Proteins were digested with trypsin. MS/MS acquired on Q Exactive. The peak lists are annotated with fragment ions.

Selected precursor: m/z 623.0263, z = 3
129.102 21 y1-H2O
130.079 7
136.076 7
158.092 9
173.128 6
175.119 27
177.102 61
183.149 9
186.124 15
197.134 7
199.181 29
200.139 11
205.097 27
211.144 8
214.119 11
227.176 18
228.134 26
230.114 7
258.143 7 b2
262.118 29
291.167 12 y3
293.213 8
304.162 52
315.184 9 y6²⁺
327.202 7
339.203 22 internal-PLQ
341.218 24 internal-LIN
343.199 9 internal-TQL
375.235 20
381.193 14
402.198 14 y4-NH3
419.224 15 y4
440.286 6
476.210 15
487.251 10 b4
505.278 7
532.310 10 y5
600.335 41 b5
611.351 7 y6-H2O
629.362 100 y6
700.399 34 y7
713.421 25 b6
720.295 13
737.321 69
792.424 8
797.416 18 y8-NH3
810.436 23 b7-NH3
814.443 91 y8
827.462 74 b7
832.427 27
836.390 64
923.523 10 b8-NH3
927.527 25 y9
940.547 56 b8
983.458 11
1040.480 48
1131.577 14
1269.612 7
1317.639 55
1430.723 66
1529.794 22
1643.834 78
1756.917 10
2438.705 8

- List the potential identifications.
  KETQLINIINAPLQGSK
Conf.: 0.99
Other candidates: none in contention